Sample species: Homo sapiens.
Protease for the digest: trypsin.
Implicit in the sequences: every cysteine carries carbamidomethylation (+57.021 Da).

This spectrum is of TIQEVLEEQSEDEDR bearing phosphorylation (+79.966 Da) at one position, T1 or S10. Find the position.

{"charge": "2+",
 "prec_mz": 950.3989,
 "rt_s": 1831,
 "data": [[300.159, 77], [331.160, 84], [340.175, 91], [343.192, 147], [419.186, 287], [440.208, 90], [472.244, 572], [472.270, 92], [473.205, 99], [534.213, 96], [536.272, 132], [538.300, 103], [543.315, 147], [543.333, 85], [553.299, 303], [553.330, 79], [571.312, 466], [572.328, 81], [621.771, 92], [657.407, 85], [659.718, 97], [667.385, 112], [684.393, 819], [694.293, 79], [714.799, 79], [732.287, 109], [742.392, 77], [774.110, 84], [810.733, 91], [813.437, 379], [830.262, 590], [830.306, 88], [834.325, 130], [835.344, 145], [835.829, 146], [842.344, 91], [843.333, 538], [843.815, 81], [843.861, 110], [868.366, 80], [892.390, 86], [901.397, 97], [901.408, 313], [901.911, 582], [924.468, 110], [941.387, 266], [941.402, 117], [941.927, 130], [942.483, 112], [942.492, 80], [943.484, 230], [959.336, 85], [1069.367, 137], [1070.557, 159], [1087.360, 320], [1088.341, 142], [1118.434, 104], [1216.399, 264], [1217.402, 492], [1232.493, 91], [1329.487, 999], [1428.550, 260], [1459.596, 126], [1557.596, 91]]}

The site turns out to be S10: TIQEVLEEQS(ph)EDEDR. Judged by b6 at 684.393, y6 at 830.262 and y10 at 1329.487, the fit is to S10 and not to T1.

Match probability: 99%
Interpreted peaks: 419.186 y3; 534.213 y4; 830.262 y6; 1087.360 y8; 1216.399 y9; 1329.487 y10; 1428.550 y11; 1557.596 y12; 843.333 y13^2; 343.192 b3; 472.244 b4; 571.312 b5; 684.393 b6; 813.437 b7; 942.483 b8; 1070.557 b9; 732.287 y6-98; 1069.367 y8-18; 1118.434 y9-98; 1459.596 y12-98; 834.325 y13-18^2; 553.299 b5-18; 924.468 b8-18; 543.315 a5; 901.408 precursor-98^2; 941.387 precursor-18^2; 901.911 precursor-98^2 13C